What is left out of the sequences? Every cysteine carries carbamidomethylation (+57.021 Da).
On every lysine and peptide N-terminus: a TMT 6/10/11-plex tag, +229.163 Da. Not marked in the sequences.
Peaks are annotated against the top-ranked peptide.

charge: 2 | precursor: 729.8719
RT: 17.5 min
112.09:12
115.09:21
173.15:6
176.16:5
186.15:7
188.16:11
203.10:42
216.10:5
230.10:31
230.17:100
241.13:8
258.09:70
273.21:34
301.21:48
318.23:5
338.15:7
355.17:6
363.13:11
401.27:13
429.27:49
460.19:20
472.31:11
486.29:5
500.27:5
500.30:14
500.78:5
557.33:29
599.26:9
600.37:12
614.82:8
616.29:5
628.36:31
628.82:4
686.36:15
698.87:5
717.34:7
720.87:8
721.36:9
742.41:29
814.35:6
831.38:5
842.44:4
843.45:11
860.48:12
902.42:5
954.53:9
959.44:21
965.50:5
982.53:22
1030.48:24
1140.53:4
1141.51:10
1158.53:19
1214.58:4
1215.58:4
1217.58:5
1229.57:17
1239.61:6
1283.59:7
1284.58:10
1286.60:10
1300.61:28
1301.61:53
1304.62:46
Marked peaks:
230.17  tag ion
258.09  internal-PC
429.27  b(2)
301.21  b(1)
203.10  y(2)
273.21  a(1)
628.36  b(5)
230.10  internal-PC-CO
742.41  b(6)
557.33  b(4)
1030.48  y(10)
982.53  b(8)-NH3
959.44  y(9)
460.19  y(4)
1158.53  y(11)
500.30  b(3)
401.27  a(2)
600.37  a(5)
112.09  imm(R-NH3)
363.13  y(3)
843.45  b(7)
472.31  a(3)
1141.51  y(11)-NH3
599.26  y(5)-NH3
721.36  precursor-NH3²⁺
720.87  precursor-H2O²⁺
717.34  y(6)
1239.61  b(10)-NH3
814.35  y(7)-NH3
616.29  y(5)
902.42  y(8)
216.10  internal-NT
831.38  y(7)
1140.53  y(11)-H2O
628.82  b(10)²⁺
First choice: AQAGANTRPCPS
P(correct): 99%
Also possible: -
Mods: only the fixed ones
Formula: C56[13C]4H100N19[15N]O20S
Monoisotopic mass: 1457.7248 Da
Mass error: +3.0 ppm
Intensity explained: 69%
Bond coverage: 10 of 11
Protein match: Basement membrane-specific heparan sulfate proteoglycan core protein (Hspg2, Q05793)
Protein positions: 3696-3707
Neutral mass: 1457.729 Da
Residues whose order the peaks leave open: P11-S12

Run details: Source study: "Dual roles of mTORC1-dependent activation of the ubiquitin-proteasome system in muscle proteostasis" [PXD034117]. Sampled organism(s): Mus musculus. Experimental condition: material: skeletal muscle. Digestion of the proteins employed trypsin. MS/MS acquired on Q Exactive HF.